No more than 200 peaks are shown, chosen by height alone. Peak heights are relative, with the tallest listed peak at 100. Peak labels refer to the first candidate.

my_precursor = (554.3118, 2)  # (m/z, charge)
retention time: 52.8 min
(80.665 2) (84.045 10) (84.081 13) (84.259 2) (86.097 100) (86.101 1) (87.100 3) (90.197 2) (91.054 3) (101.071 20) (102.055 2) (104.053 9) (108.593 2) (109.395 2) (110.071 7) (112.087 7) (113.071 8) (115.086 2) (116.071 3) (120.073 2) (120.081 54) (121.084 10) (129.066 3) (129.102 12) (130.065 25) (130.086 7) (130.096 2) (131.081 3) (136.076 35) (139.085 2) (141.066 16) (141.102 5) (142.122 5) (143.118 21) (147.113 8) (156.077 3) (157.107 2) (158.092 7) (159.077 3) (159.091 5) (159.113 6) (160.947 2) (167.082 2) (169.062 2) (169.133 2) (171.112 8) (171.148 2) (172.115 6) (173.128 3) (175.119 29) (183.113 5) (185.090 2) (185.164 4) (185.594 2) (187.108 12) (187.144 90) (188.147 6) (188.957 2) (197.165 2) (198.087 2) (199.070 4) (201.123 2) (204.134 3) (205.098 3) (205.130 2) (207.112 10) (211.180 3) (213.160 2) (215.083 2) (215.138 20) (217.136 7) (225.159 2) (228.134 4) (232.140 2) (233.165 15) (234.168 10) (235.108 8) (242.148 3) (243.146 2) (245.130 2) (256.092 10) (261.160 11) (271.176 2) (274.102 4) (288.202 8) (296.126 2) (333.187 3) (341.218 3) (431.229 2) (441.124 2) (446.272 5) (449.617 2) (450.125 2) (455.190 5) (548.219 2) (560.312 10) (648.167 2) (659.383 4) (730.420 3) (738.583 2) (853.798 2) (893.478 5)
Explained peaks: y_1 (175.119); y_2 (232.140); y_3 (333.187); y_4 (446.272); y_5 (560.312); y_6 (659.383); y_7 (730.420); y_8 (893.478); b_2 (215.138); y_1-H2O (157.107); y_1-NH3 (158.092); b_4-H2O (431.229); a_2 (187.144); int TG-CO (131.081); int TG-H2O (141.066); int AV-CO (143.118); int TG (159.077); int AV (171.112); int YA-CO (207.112); int NL (228.134); int YA (235.108); imm. L/I (86.097); imm. R-NH3 (112.087); imm. Y (136.076); imm. L/I iso1 (87.100); a_2 iso1 (188.147)
Shortlist:
#1 TLYAVNLTGR (0.99)
Modified residues: none; Chemical formula: C49H82N14O15; Theoretical neutral mass: 1106.6084 Da; Mass error: +0.6 ppm; Share of listed intensity explained: 50%; Backbone bonds with an ion: 8 of 9; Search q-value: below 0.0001; Species: Priestia megaterium; Observed mass: 1106.609 Da

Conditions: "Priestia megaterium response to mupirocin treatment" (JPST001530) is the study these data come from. The sample was prepared from Priestia megaterium NBRC 15308 = ATCC 14581. Experimental condition: strain: NBRC 15308 (ATCC 14581). Peptides were produced with trypsin as the protease. Spectra from Q Exactive.